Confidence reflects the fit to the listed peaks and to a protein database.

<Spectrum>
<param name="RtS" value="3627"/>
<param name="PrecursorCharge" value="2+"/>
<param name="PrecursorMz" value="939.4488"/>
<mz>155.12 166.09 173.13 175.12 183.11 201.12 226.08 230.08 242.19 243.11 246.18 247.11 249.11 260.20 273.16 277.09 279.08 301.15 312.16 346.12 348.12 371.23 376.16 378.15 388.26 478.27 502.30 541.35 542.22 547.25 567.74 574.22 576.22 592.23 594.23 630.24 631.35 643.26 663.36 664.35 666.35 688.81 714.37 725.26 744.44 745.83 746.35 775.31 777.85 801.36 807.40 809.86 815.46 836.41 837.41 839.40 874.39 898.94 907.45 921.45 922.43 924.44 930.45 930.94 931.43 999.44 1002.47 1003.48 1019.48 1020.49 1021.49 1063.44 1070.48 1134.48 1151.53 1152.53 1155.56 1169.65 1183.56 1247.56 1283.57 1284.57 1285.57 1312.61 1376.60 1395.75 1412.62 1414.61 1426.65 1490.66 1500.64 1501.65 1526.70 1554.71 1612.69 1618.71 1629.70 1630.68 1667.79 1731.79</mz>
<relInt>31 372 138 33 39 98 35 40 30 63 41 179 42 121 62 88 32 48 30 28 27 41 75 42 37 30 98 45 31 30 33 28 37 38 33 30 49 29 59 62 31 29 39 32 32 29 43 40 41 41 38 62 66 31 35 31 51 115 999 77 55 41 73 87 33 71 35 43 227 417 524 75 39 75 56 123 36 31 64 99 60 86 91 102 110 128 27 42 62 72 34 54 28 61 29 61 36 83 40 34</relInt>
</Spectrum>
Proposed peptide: SLADEERM[Oxidation]DALENQLK (99%)
Mods: oxidation on M8; Calculated mass: 1876.8837 Da; Error: -0.3 ppm; Bond coverage: 8 of 15; Precursor neutral mass: 1876.883 Da
Fragment matches:
mz,ion
173.13,a(2)
183.11,b(2)-H2O
201.12,b(2)
242.19,y(2)-H2O
260.20,y(2)
371.23,y(3)-NH3
388.26,y(3)
502.30,y(4)
567.74,b(10)(2+)
688.81,b(12)(2+)
744.44,y(6)
745.83,b(13)(2+)
809.86,b(14)(2+)
815.46,y(7)
839.40,y(14)(2+)
907.45,precursor-CH4SO(2+)
930.45,precursor-H2O(2+)
930.94,precursor-NH3(2+)
999.44,b(9)-CH4SO
1063.44,b(9)
1070.48,b(10)-CH4SO
1134.48,b(10)
1183.56,b(11)-CH4SO
1247.56,b(11)
1312.61,b(12)-CH4SO
1376.60,b(12)
1426.65,b(13)-CH4SO
1490.66,b(13)
1554.71,b(14)-CH4SO
1618.71,b(14)
1667.79,b(15)-CH4SO
1731.79,b(15)

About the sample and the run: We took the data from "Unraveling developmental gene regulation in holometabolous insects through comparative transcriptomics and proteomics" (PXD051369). The biological source of the sample is Bombyx mori. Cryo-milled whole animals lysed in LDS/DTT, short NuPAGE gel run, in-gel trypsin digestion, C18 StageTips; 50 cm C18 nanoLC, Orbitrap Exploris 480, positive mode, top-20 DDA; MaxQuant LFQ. Sample conditions: material: whole animal; time: pupa, day 3 post-pupation; stage: pupa. Proteolytic enzyme: trypsin. Mass spectrometer: Orbitrap Exploris 480. Fragmentation method: HCD.